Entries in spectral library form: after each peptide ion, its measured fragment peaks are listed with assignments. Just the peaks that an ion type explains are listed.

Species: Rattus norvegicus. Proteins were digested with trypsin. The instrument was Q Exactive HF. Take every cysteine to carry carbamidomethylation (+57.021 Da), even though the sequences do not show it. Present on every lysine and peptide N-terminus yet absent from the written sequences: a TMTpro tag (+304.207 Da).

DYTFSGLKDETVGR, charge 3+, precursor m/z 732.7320
    (120.0807,45) <immonium F>
    (136.0756,29) <immonium Y>
    (175.1188,65) <y1>
    (215.1138,20) <y2-NH3>
    (232.1404,33) <y2>
    (305.2145,35) <whole tag>
    (331.2091,23) <y3>
    (420.2412,116) <b1>
    (432.2562,83) <y4>
    (543.2882,20) <y5-H2O>
    (561.2988,279) <y5>
    (583.3048,43) <b2>
    (676.3264,51) <y6>
    (684.3524,75) <b3>
    (831.4213,43) <b4>
    (918.4542,25) <b5>
    (975.4738,51) <b6>
    (1088.5564,34) <b7>
    (1108.6274,25) <y7>
    (1278.7343,66) <y9>
    (1365.7673,85) <y10>
    (1512.8351,67) <y11>
    (1520.8604,26) <b8>
    (1613.8831,66) <y12>
    (1635.8875,88) <b9>
    (1764.9277,46) <b10>
    (1776.9434,171) <y13>
    (1847.9633,22) <b11-H2O>
    (1865.9742,22) <b11>
    (2196.1787,999) <p>
Match probability: 99%

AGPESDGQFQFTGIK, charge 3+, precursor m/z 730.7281
    (120.0808,780) <immonium F>
    (173.0557,33) <DG internal>
    (186.0871,99) <GQ internal>
    (203.0663,52) <SD internal>
    (221.1285,35) <FT-CO internal>
    (231.1130,83) <FT-H2O internal>
    (248.1395,64) <QF-CO internal>
    (249.1236,39) <FT internal>
    (260.0878,49) <SDG internal>
    (276.1344,256) <QF internal>
    (301.1143,63) <DGQ internal>
    (305.2146,90) <whole tag>
    (348.2568,58) <a1>
    (359.1714,33) <QFT-H2O internal>
    (376.2517,254) <b1>
    (377.1808,35) <QFT internal>
    (388.1464,54) <SDGQ internal>
    (433.2729,371) <b2>
    (451.3200,922) <y1>
    (530.3261,85) <b3>
    (564.4041,255) <y2>
    (621.4257,742) <y3>
    (631.3748,93) <a4>
    (659.3687,919) <b4>
    (704.4624,39) <y4-H2O>
    (718.4045,38) <a5>
    (722.4736,713) <y4>
    (728.3904,108) <b5-H2O>
    (746.4002,354) <b5>
    (843.4173,146) <b6-H2O>
    (851.5312,99) <y5-H2O>
    (861.4274,508) <b6>
    (869.5415,476) <y5>
    (918.4488,379) <b7>
    (979.5906,67) <y6-H2O>
    (980.5753,68) <y6-NH3>
    (997.6014,98) <y6>
    (1018.5123,161) <a8>
    (1028.4962,160) <b8-H2O>
    (1046.5077,999) <b8>
    (1144.6705,39) <y7>
    (1165.5817,87) <a9>
    (1175.5627,112) <b9-H2O>
    (1193.5754,486) <b9>
    (1321.6353,123) <b10>
    (1468.7037,87) <b11>
Match probability: 99%

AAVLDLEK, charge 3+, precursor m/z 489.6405
    (226.1636,25) <y1++>
    (305.2145,102) <whole tag>
    (348.2567,30) <a1>
    (376.2515,221) <b1>
    (447.2885,645) <b2>
    (451.3198,652) <y1>
    (518.3621,109) <a3>
    (546.3573,999) <b3>
    (562.3517,167) <y2-H2O>
    (580.3624,557) <y2>
    (659.4410,124) <b4>
    (693.4470,105) <y3>
    (774.4680,868) <b5>
    (808.4734,109) <y4>
Match probability: 99%

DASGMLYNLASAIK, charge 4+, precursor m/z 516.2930
    (136.0757,404) <immonium Y>
    (159.0765,25) <AS internal>
    (200.1394,57) <NL-CO internal>
    (228.1343,53) <NL internal>
    (249.1599,37) <LY-CO internal>
    (250.1187,21) <YN-CO internal>
    (277.1548,38) <LY internal>
    (278.1137,218) <YN internal>
    (299.1714,31) <NLA internal>
    (305.2145,129) <whole tag>
    (391.1978,132) <LYN internal>
    (420.2415,154) <b1>
    (451.3200,999) <y1>
    (463.2835,22) <a2>
    (491.2786,140) <b2>
    (550.3153,21) <a3>
    (560.2999,107) <b3-H2O>
    (564.4041,376) <y2>
    (578.3108,112) <b3>
    (607.3373,24) <a4>
    (617.3220,77) <b4-H2O>
    (635.3317,630) <b4>
    (635.4404,103) <y3>
    (722.4736,241) <y4>
    (738.3776,118) <a5>
    (748.3625,40) <b5-H2O>
    (766.3724,809) <b5>
    (775.4997,36) <y5-H2O>
    (793.5105,112) <y5>
    (851.4623,28) <a6>
    (861.4465,43) <b6-H2O>
    (879.4564,626) <b6>
    (906.5944,21) <y6>
    (1042.5198,143) <b7>
    (1156.5627,111) <b8>
Match probability: 99%